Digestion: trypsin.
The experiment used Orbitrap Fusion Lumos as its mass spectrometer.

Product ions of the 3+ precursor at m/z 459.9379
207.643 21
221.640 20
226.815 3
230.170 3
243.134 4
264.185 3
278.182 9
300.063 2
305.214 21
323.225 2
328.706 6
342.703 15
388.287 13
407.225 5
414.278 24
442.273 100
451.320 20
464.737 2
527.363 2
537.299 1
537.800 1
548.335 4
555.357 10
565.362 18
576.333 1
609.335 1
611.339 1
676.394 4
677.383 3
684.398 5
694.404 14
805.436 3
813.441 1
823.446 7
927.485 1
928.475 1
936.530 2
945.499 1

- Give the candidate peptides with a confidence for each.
  VVRSLEDQK(tmtpro)
Confidence in the match: 0.90
Lower-ranked matches: none in contention

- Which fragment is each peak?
  b4²⁺ at 221.640 | internal LE at 243.134 | b5²⁺ at 278.182 | tag ion at 305.214 | b6²⁺ at 342.703 | a4 at 414.278 | b4 at 442.273 | y1 at 451.320 | a5 at 527.363 | b5 at 555.357 | y3-H2O at 676.394 | y3-NH3 at 677.383 | b6 at 684.398 | y3 at 694.404 | y4-H2O at 805.436 | y4 at 823.446 | b8 at 927.485 | y5 at 936.530

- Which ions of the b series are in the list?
  b4, b5, b6 and b8.